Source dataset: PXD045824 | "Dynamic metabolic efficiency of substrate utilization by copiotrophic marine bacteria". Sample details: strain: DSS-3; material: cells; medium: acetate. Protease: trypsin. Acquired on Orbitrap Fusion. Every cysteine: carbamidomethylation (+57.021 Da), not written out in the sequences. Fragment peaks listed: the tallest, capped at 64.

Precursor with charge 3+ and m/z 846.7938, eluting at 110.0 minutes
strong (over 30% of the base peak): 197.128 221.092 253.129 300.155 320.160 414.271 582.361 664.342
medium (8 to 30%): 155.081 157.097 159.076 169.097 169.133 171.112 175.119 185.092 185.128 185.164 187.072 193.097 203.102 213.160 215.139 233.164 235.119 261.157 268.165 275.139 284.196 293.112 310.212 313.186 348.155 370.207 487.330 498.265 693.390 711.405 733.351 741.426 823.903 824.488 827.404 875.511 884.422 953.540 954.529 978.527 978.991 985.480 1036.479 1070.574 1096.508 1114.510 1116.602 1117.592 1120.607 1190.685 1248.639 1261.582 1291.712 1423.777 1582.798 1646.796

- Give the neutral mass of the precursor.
  2537.360 Da, which is the difference m/z − 1.00728 multiplied by 3.

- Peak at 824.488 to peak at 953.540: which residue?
  Delta = 129.052; match: glutamate (E) (residue mass 129.043).

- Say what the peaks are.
  414.27 -> y4, 582.36 -> y6, 711.41 -> y7, 824.49 -> y8, 953.54 -> y9, 1116.60 -> y10, 1070.57 -> y20(2+), 187.07 -> b2, 300.16 -> b3, 741.43 -> b7, 1190.69 -> b12, 1291.71 -> b13, 978.99 -> b18(2+), 693.39 -> y7-H2O, 159.08 -> a2, 268.17 -> int. PGL

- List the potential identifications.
  GEIVSVRPGPVVTMYELEPAPGLK
Reliability: high, 99%

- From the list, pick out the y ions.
  y4, y6, y7, y8, y9, y10 and y20.

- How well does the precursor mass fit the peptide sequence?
  Theory gives m/z 846.7927; the error is then +1.3 ppm.